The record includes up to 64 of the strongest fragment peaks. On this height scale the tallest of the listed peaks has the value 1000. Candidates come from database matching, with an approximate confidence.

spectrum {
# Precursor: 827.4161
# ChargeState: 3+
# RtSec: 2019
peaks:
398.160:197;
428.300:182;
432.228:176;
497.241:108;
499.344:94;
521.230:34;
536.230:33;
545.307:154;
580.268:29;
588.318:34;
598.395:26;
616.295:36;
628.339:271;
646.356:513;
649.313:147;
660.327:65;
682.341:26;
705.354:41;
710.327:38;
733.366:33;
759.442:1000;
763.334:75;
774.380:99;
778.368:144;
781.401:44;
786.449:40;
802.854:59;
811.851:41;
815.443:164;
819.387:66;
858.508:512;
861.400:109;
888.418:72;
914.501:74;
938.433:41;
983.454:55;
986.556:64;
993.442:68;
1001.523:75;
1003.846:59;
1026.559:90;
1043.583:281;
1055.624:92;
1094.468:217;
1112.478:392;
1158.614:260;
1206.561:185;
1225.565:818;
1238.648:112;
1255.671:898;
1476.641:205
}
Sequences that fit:
* SSSSVEKN[Deamidated]YELPDGQVITIGAER (tentative)
Precursor neutral mass: 2479.226 Da
Interpreted peaks: 432.228 [y4]; 497.241 [int(PDGQV)]; 521.230 [int(N[Deamidated]YEL)]; 545.307 [y5]; 628.339 [y12 2+]; 646.356 [y6]; 705.354 [b7]; 710.327 [b13-H2O 2+]; 759.442 [y7]; 802.854 [b15-H2O 2+]; 858.508 [y8]; 861.400 [b16 2+]; 986.556 [y9]; 1026.559 [y10-NH3]; 1043.583 [y10]; 1094.468 [b10-H2O]; 1112.478 [b10]; 1158.614 [y11]; 1225.565 [b11]; 1238.648 [y12-NH3]; 1255.671 [y12]; 1476.641 [b14-H2O]

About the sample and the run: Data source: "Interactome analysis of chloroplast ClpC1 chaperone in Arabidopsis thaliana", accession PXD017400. Organism(s): Arabidopsis thaliana. Conditions of this sample: material: rosette leaf, StrepTactin affinity eluate. The protease here was trypsin. The data come from Q Exactive.